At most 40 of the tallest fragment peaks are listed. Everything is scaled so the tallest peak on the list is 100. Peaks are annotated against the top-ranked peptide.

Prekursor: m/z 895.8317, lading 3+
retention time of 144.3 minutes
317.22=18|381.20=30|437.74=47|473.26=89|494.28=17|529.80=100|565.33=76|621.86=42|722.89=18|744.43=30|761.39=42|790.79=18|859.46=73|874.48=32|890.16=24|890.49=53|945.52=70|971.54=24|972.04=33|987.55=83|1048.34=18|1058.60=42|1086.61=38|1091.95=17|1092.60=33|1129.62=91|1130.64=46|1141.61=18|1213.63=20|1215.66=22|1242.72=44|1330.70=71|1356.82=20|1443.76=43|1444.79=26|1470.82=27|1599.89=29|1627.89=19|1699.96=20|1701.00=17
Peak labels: y3+ +GIK = 317.22 | y7+ = 744.43 | y8+ +D = 859.46 | y9+ +K = 987.55 | y9++ = 494.28 | y10+ +V = 1086.61 | y11+ +E = 1215.66 | y12+ +D = 1330.70 | y13+ +L = 1443.76 | y15+ +AL = 1627.89 | b6+ = 761.39 | b6++ = 381.20 | b7+ +I = 874.48 | b7++ = 437.74 | b8+ +A = 945.52 | b8++ = 473.26 | b9+ +L = 1058.60 | b9++ = 529.80 | b10+ +A = 1129.62 | b10++ = 565.33 | b11+ +L = 1242.72 | b11++ = 621.86 | b13+ +LD = 1470.82 | b14+ +E = 1599.89 | b17++ +VKD = 971.54 | b19++ +LE = 1092.60 | b22++ +NAG = 1213.63 | precursor-NH3+++ = 890.16 | precursor-NH3+++ iso1 = 890.49 | b17++ iso1 = 972.04
ID: REIAYQIALALLDEVKDLENAGIK (0.99)
Modifications: none | Elemental formula: C120H201N31O38 | Calculated monoisotopic mass: 2684.4749 Da | Taxon: Aquifex aeolicus | Stretches of unproven order: R1-Q6, L18-E19, N20-A21, I23-K24

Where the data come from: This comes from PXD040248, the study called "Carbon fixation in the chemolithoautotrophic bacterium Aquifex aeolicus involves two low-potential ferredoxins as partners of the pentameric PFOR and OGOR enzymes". Source species: Aquifex aeolicus. Experimental condition: strain: VF5; material: cells; medium: SME mineral medium with H2/CO2 and thiosulfate; time: late exponential phase; extract: soluble fraction. The protease here was trypsin. These are HCD spectra acquired on Q Exactive.